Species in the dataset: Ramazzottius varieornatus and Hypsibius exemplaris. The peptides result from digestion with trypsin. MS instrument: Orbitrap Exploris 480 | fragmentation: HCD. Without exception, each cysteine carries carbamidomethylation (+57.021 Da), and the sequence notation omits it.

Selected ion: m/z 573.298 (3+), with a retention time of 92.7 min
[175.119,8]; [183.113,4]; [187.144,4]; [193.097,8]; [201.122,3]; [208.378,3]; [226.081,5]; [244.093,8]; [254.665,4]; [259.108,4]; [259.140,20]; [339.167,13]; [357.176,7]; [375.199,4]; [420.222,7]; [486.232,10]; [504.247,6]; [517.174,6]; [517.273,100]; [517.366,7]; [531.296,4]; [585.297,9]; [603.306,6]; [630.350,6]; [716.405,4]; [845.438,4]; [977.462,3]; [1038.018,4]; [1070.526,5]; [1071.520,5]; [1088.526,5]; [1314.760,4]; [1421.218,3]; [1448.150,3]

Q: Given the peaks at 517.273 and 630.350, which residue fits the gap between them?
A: Gap of 113.077 observed, consistent with residue mass 113.084 for leucine or isoleucine (L/I).

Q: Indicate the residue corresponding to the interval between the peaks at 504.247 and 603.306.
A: With a residue mass of 99.068, valine (V) matches the gap of 99.059.

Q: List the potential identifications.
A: EVQFVLENEIPGSTR, 99%

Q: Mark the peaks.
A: 175.12 [y1] | 201.12 [a2] | 226.08 [EN-H2O internal] | 244.09 [EN internal] | 259.14 [y5++] | 339.17 [b3-H2O] | 357.18 [b3] | 420.22 [y4] | 486.23 [b4-H2O] | 504.25 [b4] | 517.27 [y5] | 585.30 [b5-H2O] | 603.31 [b5] | 630.35 [y6] | 716.41 [b6] | 845.44 [b7] | 1070.53 [b9-H2O] | 1071.52 [b9-H2O isotope] | 1088.53 [b9]

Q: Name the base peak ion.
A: m/z 517.273 is due to y5, that is, the last 5 residues (PGSTR), charge 1+.